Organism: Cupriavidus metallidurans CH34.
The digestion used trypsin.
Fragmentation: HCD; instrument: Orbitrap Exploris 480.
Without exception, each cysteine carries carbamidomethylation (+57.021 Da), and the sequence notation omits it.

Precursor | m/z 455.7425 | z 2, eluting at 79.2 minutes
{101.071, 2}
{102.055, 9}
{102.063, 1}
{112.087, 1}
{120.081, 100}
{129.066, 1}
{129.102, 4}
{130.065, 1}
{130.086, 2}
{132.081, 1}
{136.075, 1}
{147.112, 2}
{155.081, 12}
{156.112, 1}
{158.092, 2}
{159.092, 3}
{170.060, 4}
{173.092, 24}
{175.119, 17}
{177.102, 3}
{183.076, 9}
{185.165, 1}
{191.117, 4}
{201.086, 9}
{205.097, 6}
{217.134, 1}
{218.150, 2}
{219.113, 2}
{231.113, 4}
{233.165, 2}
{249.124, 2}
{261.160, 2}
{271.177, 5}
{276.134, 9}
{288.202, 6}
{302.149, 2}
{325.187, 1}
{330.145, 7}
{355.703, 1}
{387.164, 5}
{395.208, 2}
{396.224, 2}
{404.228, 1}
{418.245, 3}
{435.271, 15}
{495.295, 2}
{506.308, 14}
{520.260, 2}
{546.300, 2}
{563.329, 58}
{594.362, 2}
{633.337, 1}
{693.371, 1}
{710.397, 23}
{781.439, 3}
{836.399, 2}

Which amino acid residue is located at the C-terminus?
R, arginine.

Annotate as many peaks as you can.
175.12 y1, 288.20 y2, 435.27 y3, 506.31 y4, 563.33 y5, 710.40 y6, 355.70 y6^2, 781.44 y7, 201.09 b2, 158.09 y1-17, 271.18 y2-17, 418.25 y3-17, 546.30 y5-17, 693.37 y6-17, 183.08 b2-18, 330.15 b3-18, 387.16 b4-18, 102.06 a1, 173.09 a2, 101.07 int. GA-28, 129.07 int. GA, 177.10 int. FG-28, 191.12 int. AF-28, 205.10 int. FG, 219.11 int. AF, 233.17 int. FL-28, 261.16 int. FL, 276.13 int. AFG, 112.09 immonium R-17, 120.08 immonium F

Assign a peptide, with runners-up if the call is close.
EAFGAFLR
Confidence: 0.99

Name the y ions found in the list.
y1, y2, y3, y4, y5, y6 and y7.